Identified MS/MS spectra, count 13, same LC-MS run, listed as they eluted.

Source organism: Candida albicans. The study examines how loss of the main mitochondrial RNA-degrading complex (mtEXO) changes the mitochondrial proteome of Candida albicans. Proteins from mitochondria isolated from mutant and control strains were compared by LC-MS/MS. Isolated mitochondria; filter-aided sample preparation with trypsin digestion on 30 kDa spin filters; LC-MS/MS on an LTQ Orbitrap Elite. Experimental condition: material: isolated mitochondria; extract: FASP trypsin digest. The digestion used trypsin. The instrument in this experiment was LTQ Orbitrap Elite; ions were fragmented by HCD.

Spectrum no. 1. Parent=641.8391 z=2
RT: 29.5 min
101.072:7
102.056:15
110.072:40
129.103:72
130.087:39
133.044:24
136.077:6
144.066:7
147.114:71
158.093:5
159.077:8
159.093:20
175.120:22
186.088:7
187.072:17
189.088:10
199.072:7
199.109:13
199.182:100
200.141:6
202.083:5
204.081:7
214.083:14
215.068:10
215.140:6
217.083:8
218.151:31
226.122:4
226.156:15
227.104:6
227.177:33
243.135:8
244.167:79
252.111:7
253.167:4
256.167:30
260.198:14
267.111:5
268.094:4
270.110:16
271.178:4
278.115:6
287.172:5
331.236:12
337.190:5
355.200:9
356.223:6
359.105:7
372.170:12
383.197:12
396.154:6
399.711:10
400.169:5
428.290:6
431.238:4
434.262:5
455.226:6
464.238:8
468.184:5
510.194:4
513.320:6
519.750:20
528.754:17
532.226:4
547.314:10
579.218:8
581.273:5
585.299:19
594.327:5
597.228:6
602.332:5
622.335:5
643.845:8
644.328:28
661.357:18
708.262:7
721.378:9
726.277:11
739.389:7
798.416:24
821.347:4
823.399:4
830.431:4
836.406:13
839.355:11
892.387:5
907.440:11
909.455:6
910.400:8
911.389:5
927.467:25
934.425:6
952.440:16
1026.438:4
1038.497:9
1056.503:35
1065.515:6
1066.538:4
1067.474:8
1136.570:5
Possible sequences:
1. LIEEHNSELAK - 99%
Calculated mass: 1281.6565 Da
Observed mass: 1281.664 Da
Peak identities: {"102.056": "E immonium", "110.072": "H immonium", "129.103": "y1-H2O+", "130.087": "y1-NH3+", "147.114": "y1+", "189.088": "SE-CO internal", "199.072": "SE-H2O internal", "199.182": "a2+", "200.141": "y2-H2O+", "202.083": "NS internal", "215.140": "IE-CO internal", "217.083": "SE internal", "218.151": "y2+", "227.177": "b2+", "243.135": "IE internal", "252.111": "HN internal", "267.111": "EH internal", "331.236": "y3+", "356.223": "b3+", "396.154": "EEH internal", "399.711": "y7++", "455.226": "y8-H2O++", "464.238": "y8++", "468.184": "EHNS internal", "510.194": "EEHN internal", "519.750": "y9-H2O++", "528.754": "y9++", "547.314": "y5+", "585.299": "y10++", "644.328": "y6-NH3+", "661.357": "y6+", "798.416": "y7+", "823.399": "b7+", "909.455": "y8-H2O+", "927.467": "y8+", "934.425": "b8-H2O+", "952.440": "b8+", "1038.497": "y9-H2O+", "1056.503": "y9+", "1136.570": "b10+"}

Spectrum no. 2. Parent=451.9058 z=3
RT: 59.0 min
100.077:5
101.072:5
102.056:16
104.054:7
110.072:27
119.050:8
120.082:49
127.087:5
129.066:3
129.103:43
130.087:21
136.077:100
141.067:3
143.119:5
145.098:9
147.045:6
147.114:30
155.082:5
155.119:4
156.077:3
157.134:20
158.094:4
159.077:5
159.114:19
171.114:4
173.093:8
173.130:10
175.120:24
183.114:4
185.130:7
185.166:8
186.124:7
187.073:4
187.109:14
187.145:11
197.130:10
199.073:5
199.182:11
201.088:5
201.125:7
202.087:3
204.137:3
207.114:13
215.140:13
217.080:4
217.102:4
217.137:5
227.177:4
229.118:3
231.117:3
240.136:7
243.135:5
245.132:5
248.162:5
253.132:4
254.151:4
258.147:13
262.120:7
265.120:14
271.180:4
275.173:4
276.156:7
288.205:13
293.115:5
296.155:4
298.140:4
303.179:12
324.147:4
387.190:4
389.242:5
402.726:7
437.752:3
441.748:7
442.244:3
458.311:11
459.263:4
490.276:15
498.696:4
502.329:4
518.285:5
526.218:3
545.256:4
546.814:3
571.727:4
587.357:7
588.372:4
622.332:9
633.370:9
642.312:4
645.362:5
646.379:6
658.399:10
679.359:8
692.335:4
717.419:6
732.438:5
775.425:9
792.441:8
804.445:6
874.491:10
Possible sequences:
1. YESVVEKLEEK via the M+1 peak - 99%
Calculated mass: 1351.6871 Da
Observed mass: 1352.696 Da (M+1 peak)
Peak identities: {"102.056": "E immonium", "129.103": "y1-H2O+", "130.087": "y1-NH3+", "136.077": "Y immonium", "147.114": "y1+", "258.147": "y2-H2O+", "265.120": "a2+", "276.156": "y2+", "293.115": "b2+", "387.190": "y3-H2O+", "437.752": "y7++", "518.285": "y4+", "646.379": "y5+", "775.425": "y6+", "874.491": "y7+"}

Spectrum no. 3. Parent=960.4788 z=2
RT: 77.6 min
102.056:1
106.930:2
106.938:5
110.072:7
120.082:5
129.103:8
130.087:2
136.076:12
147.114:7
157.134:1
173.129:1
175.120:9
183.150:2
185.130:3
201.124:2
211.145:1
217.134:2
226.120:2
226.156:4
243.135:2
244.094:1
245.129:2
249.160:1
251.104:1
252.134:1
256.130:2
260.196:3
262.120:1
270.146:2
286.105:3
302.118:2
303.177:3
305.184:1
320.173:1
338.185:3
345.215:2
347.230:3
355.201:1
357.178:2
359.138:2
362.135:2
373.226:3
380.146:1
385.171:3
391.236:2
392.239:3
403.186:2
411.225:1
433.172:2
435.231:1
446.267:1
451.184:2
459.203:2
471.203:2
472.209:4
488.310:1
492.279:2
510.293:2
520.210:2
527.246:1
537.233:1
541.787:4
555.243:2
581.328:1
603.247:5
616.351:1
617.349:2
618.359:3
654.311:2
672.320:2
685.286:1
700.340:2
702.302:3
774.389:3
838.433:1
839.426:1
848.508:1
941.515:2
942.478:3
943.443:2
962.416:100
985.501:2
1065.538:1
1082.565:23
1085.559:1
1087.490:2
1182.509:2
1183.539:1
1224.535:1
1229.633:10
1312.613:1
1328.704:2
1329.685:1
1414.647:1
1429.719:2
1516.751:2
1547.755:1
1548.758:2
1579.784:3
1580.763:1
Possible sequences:
1. ESSVSTVFPPSQQIEQR via the M+1 peak - 90%
Calculated mass: 1917.9432 Da
Observed mass: 1918.943 Da (M+1 peak)
Peak identities: {"102.056": "a1+", "120.082": "F immonium", "175.120": "y1+", "286.105": "b3-H2O+", "303.177": "y2+", "385.171": "b4-H2O+", "403.186": "b4+", "472.209": "b5-H2O+", "541.787": "y9++", "672.320": "b7-H2O+", "985.501": "y8+", "1065.538": "y9-NH3+", "1082.565": "y9+", "1229.633": "y10+", "1328.704": "y11+"}

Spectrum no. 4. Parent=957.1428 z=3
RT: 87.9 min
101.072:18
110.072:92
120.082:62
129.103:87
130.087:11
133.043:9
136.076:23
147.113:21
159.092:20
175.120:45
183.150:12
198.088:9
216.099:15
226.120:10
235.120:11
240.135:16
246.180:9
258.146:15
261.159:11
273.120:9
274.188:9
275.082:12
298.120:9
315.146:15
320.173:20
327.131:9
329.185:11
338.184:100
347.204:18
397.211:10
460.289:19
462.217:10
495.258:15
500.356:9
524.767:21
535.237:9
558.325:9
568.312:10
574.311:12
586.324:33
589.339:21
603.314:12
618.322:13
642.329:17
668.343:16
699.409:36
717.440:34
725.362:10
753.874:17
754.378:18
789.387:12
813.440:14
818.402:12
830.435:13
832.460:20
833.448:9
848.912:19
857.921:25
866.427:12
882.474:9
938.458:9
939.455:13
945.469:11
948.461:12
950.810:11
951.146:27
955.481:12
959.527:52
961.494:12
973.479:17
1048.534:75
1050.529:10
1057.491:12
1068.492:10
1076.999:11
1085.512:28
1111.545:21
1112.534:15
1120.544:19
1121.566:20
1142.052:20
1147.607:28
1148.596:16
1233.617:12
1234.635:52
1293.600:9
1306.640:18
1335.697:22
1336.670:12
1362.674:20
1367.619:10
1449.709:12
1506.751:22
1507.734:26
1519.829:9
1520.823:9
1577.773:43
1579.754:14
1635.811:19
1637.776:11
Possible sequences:
1. KEGGTIIGGC(+57.02)FLEGNTSVSEDKELTAR via the M+1 peak - 99%
Calculated mass: 2867.3971 Da
Observed mass: 2868.407 Da (M+1 peak)
Peak identities: {"120.082": "F immonium", "133.043": "C(cam) immonium", "175.120": "y1+", "198.088": "NT-H2O internal", "216.099": "NT internal", "240.135": "b2-H2O+", "258.146": "b2+", "261.159": "FL internal", "273.120": "GNT internal", "275.082": "GGC(+57.02) internal", "329.185": "GGTI internal", "347.204": "y3+", "460.289": "y4+", "524.767": "y9++", "558.325": "a6+", "568.312": "b6-H2O+", "574.311": "y10++", "586.324": "b6+", "589.339": "y5+", "668.343": "y12++", "699.409": "b7+", "717.440": "y6+", "725.362": "y13++", "753.874": "y14++", "754.378": "y14++ 13C", "813.440": "b9+", "818.402": "y15++", "832.460": "y7+", "866.427": "y16-NH3++", "939.455": "y17-H2O++", "945.469": "b19-H2O++", "948.461": "y17++", "950.810": "precursor-H2O+++", "951.146": "precursor-NH3+++", "955.481": "b10-H2O+", "961.494": "y8+", "973.479": "b10+", "1048.534": "y9+", "1076.999": "y20-NH3++", "1085.512": "y20++", "1120.544": "b11+", "1142.052": "y21++", "1147.607": "y10+", "1233.617": "b12+", "1234.635": "y11+", "1335.697": "y12+", "1362.674": "b13+", "1449.709": "y13+", "1506.751": "y14+", "1635.811": "y15+"}

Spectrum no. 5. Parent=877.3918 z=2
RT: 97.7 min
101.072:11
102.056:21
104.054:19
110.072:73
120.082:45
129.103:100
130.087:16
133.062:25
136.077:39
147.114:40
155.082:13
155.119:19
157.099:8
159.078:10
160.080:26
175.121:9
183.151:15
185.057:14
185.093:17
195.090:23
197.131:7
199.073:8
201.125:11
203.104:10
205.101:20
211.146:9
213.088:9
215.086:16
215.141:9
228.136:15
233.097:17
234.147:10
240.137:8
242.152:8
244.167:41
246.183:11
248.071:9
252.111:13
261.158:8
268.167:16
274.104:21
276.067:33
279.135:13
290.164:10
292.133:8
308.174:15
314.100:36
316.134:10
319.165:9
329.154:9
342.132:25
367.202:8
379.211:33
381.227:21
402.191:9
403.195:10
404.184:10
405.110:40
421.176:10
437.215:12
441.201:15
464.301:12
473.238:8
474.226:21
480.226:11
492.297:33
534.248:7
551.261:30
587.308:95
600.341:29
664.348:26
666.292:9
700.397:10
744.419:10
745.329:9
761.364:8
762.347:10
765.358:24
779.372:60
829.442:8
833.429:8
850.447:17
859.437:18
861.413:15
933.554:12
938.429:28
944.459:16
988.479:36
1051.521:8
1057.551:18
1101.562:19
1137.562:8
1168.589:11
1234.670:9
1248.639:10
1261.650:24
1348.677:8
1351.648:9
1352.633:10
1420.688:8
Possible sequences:
1. DC(+57.02)EYQLDEIPDEVK via the M+1 peak - 99%
Calculated mass: 1751.7560 Da
Observed mass: 1752.769 Da (M+1 peak)
Peak identities: {"101.072": "Q immonium", "102.056": "E immonium", "129.103": "y1-H2O+", "130.087": "y1-NH3+", "136.077": "Y immonium", "147.114": "y1+", "246.183": "y2+", "248.071": "a2+", "276.067": "b2+", "405.110": "b3+", "587.308": "y5+", "700.397": "y6+", "829.442": "y7+", "944.459": "y8+", "1057.551": "y9+", "1168.589": "y10-NH3+", "1348.677": "y11+"}

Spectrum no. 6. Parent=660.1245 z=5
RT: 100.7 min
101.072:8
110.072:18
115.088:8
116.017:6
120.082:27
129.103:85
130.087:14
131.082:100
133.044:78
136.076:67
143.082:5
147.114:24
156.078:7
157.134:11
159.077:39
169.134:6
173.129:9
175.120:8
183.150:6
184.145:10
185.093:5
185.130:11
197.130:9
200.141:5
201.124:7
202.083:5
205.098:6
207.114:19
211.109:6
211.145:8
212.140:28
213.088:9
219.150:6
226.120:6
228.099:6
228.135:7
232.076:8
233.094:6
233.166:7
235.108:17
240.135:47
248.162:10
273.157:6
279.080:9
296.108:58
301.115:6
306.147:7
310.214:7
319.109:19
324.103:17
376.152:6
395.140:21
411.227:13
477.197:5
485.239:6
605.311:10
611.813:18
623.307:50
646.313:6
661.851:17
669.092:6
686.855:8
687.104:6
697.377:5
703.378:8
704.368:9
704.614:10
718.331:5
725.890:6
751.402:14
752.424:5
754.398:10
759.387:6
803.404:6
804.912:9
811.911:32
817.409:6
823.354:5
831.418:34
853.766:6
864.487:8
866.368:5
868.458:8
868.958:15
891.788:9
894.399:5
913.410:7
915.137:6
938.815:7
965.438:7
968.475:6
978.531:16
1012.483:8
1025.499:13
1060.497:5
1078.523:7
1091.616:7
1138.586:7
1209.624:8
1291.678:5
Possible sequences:
1. SAC(+57.02)YAALDDHENVIKDTTEAINLKPDYTK via the M+1 peak - 85%
2. SAC(+57.02)YAALDDHEN(+0.98)VIKDTTEAINLKPDYTK - 10%
Calculated mass: 3294.5714 Da
Observed mass: 3295.586 Da (M+1 peak)
Peak identities, taking the likeliest candidate: {"110.072": "H immonium", "129.103": "y1-H2O+", "130.087": "y1-NH3+", "131.082": "a2+", "133.044": "C(cam) immonium", "136.076": "Y immonium", "147.114": "y1+", "159.077": "b2+", "248.162": "y2+", "306.147": "YAA internal", "319.109": "b3+", "376.152": "PDY internal", "395.140": "AC(+57.02)Y internal", "411.227": "y3+", "477.197": "PDYT internal", "623.307": "y5+", "751.402": "y6+", "804.912": "y14++", "853.766": "y22+++", "864.487": "y7+", "868.958": "y15++", "915.137": "y24+++", "938.815": "y25+++", "978.531": "y8+", "1091.616": "y9+"}

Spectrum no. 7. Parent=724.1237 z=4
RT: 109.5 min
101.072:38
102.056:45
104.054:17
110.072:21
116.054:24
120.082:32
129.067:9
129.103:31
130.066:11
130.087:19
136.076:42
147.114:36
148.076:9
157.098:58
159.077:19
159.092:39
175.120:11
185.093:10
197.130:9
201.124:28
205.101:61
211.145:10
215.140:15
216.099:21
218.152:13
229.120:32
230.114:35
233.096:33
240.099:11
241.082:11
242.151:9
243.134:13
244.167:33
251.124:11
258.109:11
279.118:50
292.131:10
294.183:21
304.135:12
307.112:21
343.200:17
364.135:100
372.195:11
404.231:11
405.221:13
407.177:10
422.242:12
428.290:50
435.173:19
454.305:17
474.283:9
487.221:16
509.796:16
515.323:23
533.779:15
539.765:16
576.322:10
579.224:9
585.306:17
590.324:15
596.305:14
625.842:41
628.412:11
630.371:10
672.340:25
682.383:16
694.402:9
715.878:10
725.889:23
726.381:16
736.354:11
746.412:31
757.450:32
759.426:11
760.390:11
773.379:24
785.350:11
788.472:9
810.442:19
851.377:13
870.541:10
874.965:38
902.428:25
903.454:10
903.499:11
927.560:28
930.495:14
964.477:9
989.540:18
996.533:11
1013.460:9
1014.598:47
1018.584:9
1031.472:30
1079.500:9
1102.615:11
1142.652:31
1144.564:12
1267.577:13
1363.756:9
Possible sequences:
1. TMAASLRPTHLAIQQELEETSYQFK via the M+1 peak - 99%
Calculated mass: 2891.4487 Da
Observed mass: 2892.466 Da (M+1 peak)
Peak identities: {"101.072": "Q immonium", "102.056": "E immonium", "104.054": "M immonium", "110.072": "H immonium", "120.082": "F immonium", "129.103": "y1-H2O+", "130.087": "y1-NH3+", "136.076": "Y immonium", "147.114": "y1+", "205.101": "a2+", "230.114": "AAS internal", "233.096": "b2+", "294.183": "y2+", "304.135": "b3+", "343.200": "AASL internal", "404.231": "y3-H2O+", "422.242": "y3+", "533.779": "b10++", "585.306": "y4+", "590.324": "b11++", "625.842": "b12++", "672.340": "y5+", "682.383": "b13++", "746.412": "b14++", "810.442": "b15++", "874.965": "b16++", "902.428": "y7+", "1013.460": "y8-H2O+", "1031.472": "y8+", "1144.564": "y9+", "1363.756": "b13+"}

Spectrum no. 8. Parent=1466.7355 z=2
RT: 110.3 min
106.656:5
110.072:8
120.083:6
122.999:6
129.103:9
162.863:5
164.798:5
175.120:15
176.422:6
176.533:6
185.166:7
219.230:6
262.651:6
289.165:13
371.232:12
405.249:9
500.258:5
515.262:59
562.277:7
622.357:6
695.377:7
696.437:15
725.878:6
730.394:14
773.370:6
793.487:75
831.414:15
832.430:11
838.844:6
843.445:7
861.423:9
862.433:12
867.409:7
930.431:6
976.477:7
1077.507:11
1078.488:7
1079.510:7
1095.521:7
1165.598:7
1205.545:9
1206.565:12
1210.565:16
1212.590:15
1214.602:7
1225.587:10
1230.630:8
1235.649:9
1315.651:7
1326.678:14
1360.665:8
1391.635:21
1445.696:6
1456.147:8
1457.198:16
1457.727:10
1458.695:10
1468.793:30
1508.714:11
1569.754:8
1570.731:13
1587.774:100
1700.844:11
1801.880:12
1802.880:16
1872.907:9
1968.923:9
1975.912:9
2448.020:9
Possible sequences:
1. VITGIGNGMNTATIPVWQSEMSKPENR via the M+2 peak - 90%
2. VITGIGNGMN(+0.98)TATIPVWQSEMSKPENR via the M+1 peak - 5%
Calculated mass: 2929.4426 Da
Observed mass: 2931.456 Da (M+2 peak)
Peak identities, taking the likeliest candidate: {"175.120": "y1+", "185.166": "a2+", "289.165": "y2+", "371.232": "b4+", "515.262": "y4+", "695.377": "b8-NH3+", "730.394": "y6+", "843.445": "b9+", "861.423": "y7+", "862.433": "y7+ 13C", "1077.507": "y9+", "1205.545": "y10+", "1212.590": "b13-H2O+", "1230.630": "b13+", "1326.678": "b14-NH3+", "1391.635": "y11+", "1457.198": "precursor-NH3++", "1569.754": "y13-H2O+", "1570.731": "y13-NH3+", "1587.774": "y13+", "1700.844": "y14+", "1801.880": "y15+", "1802.880": "y15+ 13C", "1872.907": "y16+"}

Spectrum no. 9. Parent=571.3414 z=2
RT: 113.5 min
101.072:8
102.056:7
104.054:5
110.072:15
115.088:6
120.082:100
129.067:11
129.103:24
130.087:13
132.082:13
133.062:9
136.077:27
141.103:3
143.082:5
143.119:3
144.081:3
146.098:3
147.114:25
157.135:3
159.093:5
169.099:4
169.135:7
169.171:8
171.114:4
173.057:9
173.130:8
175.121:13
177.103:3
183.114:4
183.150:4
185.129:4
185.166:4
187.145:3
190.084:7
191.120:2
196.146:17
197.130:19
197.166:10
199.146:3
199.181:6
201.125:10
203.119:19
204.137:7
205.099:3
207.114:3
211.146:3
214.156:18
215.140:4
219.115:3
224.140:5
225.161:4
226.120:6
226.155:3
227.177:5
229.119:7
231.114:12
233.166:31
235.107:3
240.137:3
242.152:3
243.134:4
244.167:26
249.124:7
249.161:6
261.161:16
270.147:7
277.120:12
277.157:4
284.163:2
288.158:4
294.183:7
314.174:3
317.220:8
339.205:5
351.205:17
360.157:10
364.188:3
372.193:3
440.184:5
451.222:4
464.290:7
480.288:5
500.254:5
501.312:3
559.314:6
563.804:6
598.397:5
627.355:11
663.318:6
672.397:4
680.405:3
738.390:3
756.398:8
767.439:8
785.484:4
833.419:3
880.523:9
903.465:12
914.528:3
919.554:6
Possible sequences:
1. IFLSSLYIGK via the M+1 peak - 95%
Calculated mass: 1139.6590 Da
Observed mass: 1140.668 Da (M+1 peak)
Peak identities: {"120.082": "F immonium", "129.103": "y1-H2O+", "130.087": "y1-NH3+", "136.077": "Y immonium", "147.114": "y1+", "204.137": "y2+", "233.166": "a2+", "261.161": "b2+", "270.147": "LSS-H2O internal", "288.158": "LSS internal", "317.220": "y3+", "364.188": "SLY internal", "451.222": "SSLY internal", "480.288": "y4+", "680.405": "y6+", "767.439": "y7+", "880.523": "y8+", "919.554": "b8-H2O+"}

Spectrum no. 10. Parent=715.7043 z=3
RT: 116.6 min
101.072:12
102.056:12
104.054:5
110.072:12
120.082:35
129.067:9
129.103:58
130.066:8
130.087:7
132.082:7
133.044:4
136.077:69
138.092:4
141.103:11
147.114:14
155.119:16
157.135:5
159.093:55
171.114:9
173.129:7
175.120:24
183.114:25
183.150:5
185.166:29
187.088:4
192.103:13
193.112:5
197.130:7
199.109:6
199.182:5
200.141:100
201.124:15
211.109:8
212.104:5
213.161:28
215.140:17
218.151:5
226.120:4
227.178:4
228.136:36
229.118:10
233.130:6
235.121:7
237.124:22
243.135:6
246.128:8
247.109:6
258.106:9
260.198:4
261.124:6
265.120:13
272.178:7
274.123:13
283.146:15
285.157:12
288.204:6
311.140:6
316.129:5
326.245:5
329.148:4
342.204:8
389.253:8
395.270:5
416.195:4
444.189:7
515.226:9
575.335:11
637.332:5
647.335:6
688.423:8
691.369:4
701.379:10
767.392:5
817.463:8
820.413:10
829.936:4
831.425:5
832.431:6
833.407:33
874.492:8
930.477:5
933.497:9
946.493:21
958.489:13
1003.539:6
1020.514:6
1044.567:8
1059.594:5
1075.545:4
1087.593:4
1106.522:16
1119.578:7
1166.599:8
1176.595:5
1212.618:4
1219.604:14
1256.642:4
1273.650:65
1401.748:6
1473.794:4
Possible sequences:
1. NLGAEWAKPTEEELWTIR via the M+2 peak - 99%
Calculated mass: 2142.0746 Da
Observed mass: 2144.091 Da (M+2 peak)
Peak identities: {"102.056": "E immonium", "159.093": "W immonium", "175.120": "y1+", "200.141": "a2+", "211.109": "b2-NH3+", "228.136": "b2+", "285.157": "b3+", "288.204": "y2+", "389.253": "y3+", "444.189": "GAEW internal", "575.335": "y4+", "637.332": "y10++", "688.423": "y5+", "701.379": "y11++", "817.463": "y6+", "829.936": "y13++", "958.489": "y16++", "1075.545": "y8+", "1176.595": "y9+", "1273.650": "y10+", "1401.748": "y11+"}

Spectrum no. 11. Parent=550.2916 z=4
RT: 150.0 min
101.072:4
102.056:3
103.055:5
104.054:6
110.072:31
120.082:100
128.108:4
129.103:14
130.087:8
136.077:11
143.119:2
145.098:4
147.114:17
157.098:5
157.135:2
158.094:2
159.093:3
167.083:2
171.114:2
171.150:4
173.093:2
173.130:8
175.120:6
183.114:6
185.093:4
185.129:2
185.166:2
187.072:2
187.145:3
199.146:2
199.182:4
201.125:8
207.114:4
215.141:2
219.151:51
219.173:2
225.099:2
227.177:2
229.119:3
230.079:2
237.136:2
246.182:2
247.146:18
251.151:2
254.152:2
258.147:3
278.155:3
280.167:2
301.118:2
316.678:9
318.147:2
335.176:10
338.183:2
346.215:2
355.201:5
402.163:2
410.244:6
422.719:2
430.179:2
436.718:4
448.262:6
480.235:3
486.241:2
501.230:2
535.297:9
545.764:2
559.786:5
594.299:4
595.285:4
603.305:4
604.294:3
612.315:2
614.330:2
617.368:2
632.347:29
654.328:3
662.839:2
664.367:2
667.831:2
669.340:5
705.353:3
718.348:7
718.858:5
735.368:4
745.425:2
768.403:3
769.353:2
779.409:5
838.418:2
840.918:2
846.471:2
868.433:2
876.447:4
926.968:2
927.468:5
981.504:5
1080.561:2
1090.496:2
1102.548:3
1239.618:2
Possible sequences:
1. FVVTANDVIHSFTIPSLGMK and a sodium ion in place of a proton (+21.982 Da), position not fixed by the fragments - 90%
Observed mass: 2197.137 Da
Peak identities: {"104.054": "M immonium", "110.072": "H immonium", "120.082": "F immonium", "129.103": "y1-H2O+", "130.087": "y1-NH3+", "143.119": "LG-CO internal", "145.098": "TA-CO internal", "147.114": "y1+", "157.098": "PS-CO internal", "167.083": "PS-H2O internal", "171.114": "LG internal", "171.150": "VV-CO internal", "173.093": "TA internal", "173.130": "VT-CO internal", "183.114": "VT-H2O internal", "185.093": "PS internal", "187.145": "TI-CO internal", "199.146": "VV internal", "201.125": "VT internal", "215.141": "TI internal", "219.151": "a2+", "225.099": "HS internal", "247.146": "b2+", "251.151": "IH internal", "258.147": "SLG internal", "278.155": "y2+", "316.678": "y6++", "318.147": "y3-NH3+", "335.176": "y3+", "338.183": "IHS internal", "346.215": "b3+", "355.201": "PSLG internal", "448.262": "y4+", "486.241": "PSLGM internal", "535.297": "y5+", "559.786": "b10++", "594.299": "b11-H2O++", "603.305": "b11++", "614.330": "b6-H2O+", "632.347": "b6+", "667.831": "b12-H2O++", "718.348": "b13-H2O++", "718.858": "b13-NH3++", "745.425": "y7+", "769.353": "b7+", "840.918": "y15++", "846.471": "y8+", "868.433": "b8+", "876.447": "y16++", "926.968": "y17++", "927.468": "y17++ 13C", "981.504": "b9+"}

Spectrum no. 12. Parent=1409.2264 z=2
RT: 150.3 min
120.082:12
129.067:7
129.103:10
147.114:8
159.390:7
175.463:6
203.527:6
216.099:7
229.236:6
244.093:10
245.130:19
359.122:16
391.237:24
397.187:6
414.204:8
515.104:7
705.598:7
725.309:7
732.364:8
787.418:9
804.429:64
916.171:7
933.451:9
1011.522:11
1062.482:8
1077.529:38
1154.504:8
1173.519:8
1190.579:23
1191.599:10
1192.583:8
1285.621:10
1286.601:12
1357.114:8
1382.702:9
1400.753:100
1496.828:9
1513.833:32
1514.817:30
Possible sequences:
1. LINEDFNSEQILPILGSEPTNTPFK via the M+1 peak - 85%
Calculated mass: 2815.4280 Da
Observed mass: 2816.438 Da (M+1 peak)
Peak identities: {"120.082": "F immonium", "129.103": "y1-H2O+", "147.114": "y1+", "216.099": "TN internal", "244.093": "NE internal", "245.130": "PF internal", "359.122": "NED internal", "391.237": "y3+", "414.204": "PTNT internal", "732.364": "b6+", "804.429": "y7+", "933.451": "b8+", "1062.482": "b9+", "1077.529": "y10+", "1173.519": "b10-NH3+", "1285.621": "b11-H2O+", "1286.601": "b11-NH3+", "1400.753": "y13+", "1496.828": "y14-NH3+", "1513.833": "y14+"}

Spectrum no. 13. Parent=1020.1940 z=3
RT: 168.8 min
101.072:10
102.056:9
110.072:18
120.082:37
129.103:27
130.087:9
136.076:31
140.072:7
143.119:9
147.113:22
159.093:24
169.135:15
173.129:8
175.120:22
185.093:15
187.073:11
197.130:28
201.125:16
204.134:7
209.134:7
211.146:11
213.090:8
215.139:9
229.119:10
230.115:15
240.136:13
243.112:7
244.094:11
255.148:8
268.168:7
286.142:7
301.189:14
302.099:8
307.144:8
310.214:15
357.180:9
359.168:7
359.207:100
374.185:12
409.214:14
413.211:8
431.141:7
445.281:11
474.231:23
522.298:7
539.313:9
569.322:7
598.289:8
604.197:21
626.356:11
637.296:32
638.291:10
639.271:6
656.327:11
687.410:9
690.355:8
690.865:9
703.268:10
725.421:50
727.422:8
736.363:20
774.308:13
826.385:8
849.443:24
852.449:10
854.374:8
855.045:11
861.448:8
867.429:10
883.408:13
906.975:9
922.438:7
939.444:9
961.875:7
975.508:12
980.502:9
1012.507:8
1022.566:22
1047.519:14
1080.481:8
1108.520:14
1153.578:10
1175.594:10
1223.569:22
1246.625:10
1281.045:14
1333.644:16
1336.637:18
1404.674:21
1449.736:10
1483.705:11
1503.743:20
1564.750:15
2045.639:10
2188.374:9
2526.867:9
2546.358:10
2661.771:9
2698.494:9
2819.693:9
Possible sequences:
1. KPLSEAVPSLDAN(+0.98)GIDLLDQMLVYDPSR via the M+1 peak - 90%
Calculated mass: 3056.5376 Da
Observed mass: 3057.560 Da (M+1 peak)
Peak identities: {"101.072": "Q immonium", "102.056": "E immonium", "136.076": "Y immonium", "175.120": "y1+", "244.094": "AN(+0.98)G internal", "268.168": "AVP internal", "286.142": "N(+0.98)GI internal", "302.099": "DAN(+0.98) internal", "357.180": "LDQ internal", "359.207": "y3+", "474.231": "y4+", "569.322": "b11++", "626.356": "b6+", "637.296": "y5+", "690.865": "b14++", "725.421": "b7+", "736.363": "y6+", "849.443": "y7+", "852.449": "b17-H2O++", "861.448": "b17++", "975.508": "b19++", "980.502": "y8+", "1223.569": "y10+", "1336.637": "y11+", "1449.736": "y12+", "1564.750": "y13+"}